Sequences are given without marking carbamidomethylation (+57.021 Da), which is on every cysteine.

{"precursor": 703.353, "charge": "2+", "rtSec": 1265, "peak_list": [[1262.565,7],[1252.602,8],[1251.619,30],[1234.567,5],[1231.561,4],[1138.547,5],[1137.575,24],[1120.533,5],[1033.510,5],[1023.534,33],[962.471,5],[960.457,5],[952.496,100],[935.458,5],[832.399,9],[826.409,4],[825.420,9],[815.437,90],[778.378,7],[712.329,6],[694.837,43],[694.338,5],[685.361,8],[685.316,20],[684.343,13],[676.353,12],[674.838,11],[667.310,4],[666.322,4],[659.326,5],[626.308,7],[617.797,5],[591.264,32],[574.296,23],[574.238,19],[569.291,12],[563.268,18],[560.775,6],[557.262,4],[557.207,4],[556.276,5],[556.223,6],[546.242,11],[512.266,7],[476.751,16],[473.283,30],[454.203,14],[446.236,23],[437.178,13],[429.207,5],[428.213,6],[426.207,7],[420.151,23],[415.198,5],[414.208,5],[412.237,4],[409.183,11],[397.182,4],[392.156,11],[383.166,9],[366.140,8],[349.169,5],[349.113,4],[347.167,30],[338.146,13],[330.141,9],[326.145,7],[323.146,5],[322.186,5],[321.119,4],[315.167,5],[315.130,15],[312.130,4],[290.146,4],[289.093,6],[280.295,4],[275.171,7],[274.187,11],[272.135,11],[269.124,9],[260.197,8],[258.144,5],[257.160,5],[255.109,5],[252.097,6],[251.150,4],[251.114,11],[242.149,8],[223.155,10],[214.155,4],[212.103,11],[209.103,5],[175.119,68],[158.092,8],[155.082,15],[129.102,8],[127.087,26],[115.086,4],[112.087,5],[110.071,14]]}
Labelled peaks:
175.119: y1 +R
290.146: y2 +D
347.167: y3 +G
446.236: y4 +V
574.296: y5 +Q
815.437: y7 +IQ
952.496: y8 +H
476.751: y8 2+
1023.534: y9 +A
512.266: y9 2+
1137.575: y10 +N
569.291: y10 2+
1251.619: y11 +N
626.308: y11 2+
674.838: y12 2+ +P
155.082: b2 +GP
269.124: b3 +N
383.166: b4 +N
454.203: b5 +A
591.264: b6 +H
832.399: b8 +IQ
960.457: b9 +Q
158.092: y1-NH3
272.135: y2-H2O
330.141: y3-NH3
429.207: y4-NH3
557.262: y5-NH3
684.343: y6-H2O
560.775: y10-NH3 2+
617.797: y11-NH3 2+
666.322: y12-NH3 2+
251.114: b3-H2O
252.097: b3-NH3
366.140: b4-NH3
437.178: b5-NH3
574.238: b6-NH3
127.087: a2
426.207: a5
563.268: a6
694.338: p-H2O 2+
694.837: p-NH3 2+
209.103: int. AH
212.103: int. PN
214.155: int. IQ-CO
223.155: int. HI-CO
242.149: int. IQ
251.150: int. HI
322.186: int. AHI
323.146: int. NAH
326.145: int. PNN
397.182: int. PNNA
110.071: imm H
112.087: imm R-NH3
Proposed peptide: GPNNAHIQQVGDR - 0.99
Modified residues: none; Elemental formula: C57H92N22O20; Calculated monoisotopic mass: 1404.6858 Da; Intensity explained: 71%; Backbone bonds with an ion: 11 of 12

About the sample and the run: The sample analysed here came from Homo sapiens. The sample: clinical group: histologically normal; time: adult; material: retina; extract: basic reversed-phase peptide fractionation; method: basic reversed-phase fractionation, LTQ Orbitrap Elite; fraction: 17. Fragmentation mode: HCD.